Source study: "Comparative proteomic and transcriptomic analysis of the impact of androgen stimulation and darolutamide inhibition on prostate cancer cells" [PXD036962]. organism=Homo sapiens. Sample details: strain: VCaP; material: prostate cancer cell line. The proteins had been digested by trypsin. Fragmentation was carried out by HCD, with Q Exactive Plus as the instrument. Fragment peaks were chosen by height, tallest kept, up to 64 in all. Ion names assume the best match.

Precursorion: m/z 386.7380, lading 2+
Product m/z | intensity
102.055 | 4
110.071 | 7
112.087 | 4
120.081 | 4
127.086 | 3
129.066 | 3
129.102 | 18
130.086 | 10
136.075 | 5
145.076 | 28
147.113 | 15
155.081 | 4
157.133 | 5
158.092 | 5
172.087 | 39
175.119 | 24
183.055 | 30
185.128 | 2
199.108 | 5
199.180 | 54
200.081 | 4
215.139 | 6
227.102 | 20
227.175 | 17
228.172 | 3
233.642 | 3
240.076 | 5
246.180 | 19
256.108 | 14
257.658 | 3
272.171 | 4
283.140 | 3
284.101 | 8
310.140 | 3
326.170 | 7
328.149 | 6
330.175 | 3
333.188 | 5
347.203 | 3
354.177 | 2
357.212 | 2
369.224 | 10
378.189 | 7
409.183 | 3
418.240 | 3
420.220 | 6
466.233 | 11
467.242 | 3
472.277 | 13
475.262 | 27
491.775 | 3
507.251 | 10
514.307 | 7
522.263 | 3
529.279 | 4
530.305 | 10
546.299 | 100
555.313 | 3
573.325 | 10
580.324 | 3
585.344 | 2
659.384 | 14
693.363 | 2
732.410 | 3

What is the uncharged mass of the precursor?
771.461 Da = 2 × (m/z − 1.00728).

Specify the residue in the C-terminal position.
That is arginine (R).

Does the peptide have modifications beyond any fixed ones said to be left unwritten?
Nope.

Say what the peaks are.
y1 175.119, y3 347.203, y4 418.240, y5 475.262, y6 546.299, y7 659.384, b2 227.175, y1-NH3 158.092, y3-NH3 330.175, a2 199.180, imm. R-NH3 112.087

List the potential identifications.
LLAGATAR (prob. 99%)

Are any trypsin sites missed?
None were missed.